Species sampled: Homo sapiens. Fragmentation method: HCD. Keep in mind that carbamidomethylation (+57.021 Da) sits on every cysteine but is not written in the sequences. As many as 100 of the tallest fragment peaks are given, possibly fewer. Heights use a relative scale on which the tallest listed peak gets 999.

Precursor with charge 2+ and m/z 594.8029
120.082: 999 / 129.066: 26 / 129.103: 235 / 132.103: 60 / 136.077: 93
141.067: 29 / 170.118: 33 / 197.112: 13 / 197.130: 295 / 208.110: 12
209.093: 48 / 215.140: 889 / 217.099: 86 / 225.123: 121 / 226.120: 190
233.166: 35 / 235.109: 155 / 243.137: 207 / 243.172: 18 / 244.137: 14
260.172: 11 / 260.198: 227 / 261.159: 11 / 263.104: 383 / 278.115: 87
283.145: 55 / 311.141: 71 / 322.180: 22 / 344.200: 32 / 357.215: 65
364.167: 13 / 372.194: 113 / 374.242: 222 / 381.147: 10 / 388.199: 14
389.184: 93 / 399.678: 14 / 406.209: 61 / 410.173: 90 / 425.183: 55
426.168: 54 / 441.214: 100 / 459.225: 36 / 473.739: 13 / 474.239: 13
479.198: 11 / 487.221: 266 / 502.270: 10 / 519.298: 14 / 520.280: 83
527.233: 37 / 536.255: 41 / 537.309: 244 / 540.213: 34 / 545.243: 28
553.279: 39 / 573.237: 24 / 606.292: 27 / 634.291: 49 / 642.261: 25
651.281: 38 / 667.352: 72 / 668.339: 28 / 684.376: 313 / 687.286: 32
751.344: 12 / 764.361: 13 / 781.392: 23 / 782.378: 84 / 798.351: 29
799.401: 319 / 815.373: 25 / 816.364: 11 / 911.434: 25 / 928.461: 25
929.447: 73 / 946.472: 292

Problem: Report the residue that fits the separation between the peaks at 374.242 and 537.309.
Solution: A difference of 163.067 is observed; it matches tyrosine (Y), residue mass 163.063.

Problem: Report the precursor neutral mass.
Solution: The m/z less the proton mass (1.00728), all multiplied by 2, is 1187.591 Da.

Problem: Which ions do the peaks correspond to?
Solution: 120.082 is immonium F, 132.103 is y1, 136.077 is immonium Y, 215.140 is a2, 225.123 is b2-H2O, 233.166 is int(LF-CO), 235.109 is int(FD-CO), 243.137 is b2, 243.172 is y2-NH3, 260.198 is y2, 261.159 is int(LF), 263.104 is int(FD), 278.115 is int(YN), 283.145 is int(FY-CO), 311.141 is int(FY), 357.215 is y3-NH3, 372.194 is b3-H2O, 374.242 is y3, 406.209 is int(YNK), 410.173 is int(FDF), 425.183 is int(FYN), 426.168 is int(DFY), 473.739 is y7^2, 474.239 is y7^2 isotope, 487.221 is b4-H2O, 519.298 is y4-H2O, 520.280 is y4-NH3, 537.309 is y4, 540.213 is int(DFYN), 553.279 is int(FYNK), 573.237 is int(FDFY), 634.291 is b5-H2O, 667.352 is y5-NH3, 684.376 is y5, 781.392 is y6-H2O, 782.378 is y6-NH3, 799.401 is y6, 815.373 is b6, 928.461 is y7-H2O, 929.447 is y7-NH3, 946.472 is y7

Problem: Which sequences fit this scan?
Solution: ELFDFYNKL (99%)

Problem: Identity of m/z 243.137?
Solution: m/z: 243.137 | Ion: b2 | Description: the first 2 residues (EL), charge 1+

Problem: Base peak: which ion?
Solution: m/z 120.082 is assigned as immonium F, that is, the immonium ion of phenylalanine.

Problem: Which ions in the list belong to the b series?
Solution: b2 and b6.